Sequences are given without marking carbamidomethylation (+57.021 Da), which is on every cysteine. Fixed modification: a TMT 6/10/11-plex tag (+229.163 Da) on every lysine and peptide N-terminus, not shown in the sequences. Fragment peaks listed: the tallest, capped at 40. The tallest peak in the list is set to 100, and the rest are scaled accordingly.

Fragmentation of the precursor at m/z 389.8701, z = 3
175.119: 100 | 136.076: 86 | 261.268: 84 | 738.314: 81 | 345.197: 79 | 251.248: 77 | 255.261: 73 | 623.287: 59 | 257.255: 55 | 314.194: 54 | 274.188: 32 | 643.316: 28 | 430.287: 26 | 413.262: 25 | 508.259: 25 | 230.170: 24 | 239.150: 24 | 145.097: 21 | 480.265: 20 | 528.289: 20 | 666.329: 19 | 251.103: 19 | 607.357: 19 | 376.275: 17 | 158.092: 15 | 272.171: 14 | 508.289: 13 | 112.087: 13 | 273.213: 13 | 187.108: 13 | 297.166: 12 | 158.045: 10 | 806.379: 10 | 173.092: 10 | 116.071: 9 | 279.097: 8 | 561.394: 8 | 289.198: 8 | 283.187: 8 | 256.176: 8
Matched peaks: 112.087 immonium R-NH3 | 136.076 immonium Y | 158.092 y_1-NH3 | 175.119 y_1 | 230.170 tag ion | 251.103 int YD-CO | 256.176 int VR | 279.097 int YD | 314.194 y_2-NH3 | 345.197 b_1 | 413.262 y_3-NH3 | 430.287 y_3 | 480.265 a_2 | 508.259 b_2 | 528.289 y_4-NH3 | 623.287 b_3 | 643.316 y_5-NH3 | 738.314 b_4 | 806.379 y_6-NH3
Best match: DYDDVRR (0.98)
Modified residues: only the fixed ones | Error: +0.2 ppm | Share of listed intensity explained: 57% | Bonds covered: 5 of 6 | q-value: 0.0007

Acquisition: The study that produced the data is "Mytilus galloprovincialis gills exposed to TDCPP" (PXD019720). The sample was prepared from Mytilus galloprovincialis. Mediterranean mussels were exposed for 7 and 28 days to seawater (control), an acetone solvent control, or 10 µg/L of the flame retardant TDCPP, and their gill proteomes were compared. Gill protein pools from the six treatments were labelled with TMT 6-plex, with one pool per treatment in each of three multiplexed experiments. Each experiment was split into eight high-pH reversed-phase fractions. The sample: run type: fraction series; material: gills; mixed conditions: control, solvent control (acetone) and TDCPP 10 µg/L at 7 and 28 days; extract: high pH reversed-phase peptide fraction; fraction: fraction 1. Digestion protease: trypsin. Which instrument? LTQ Orbitrap Elite.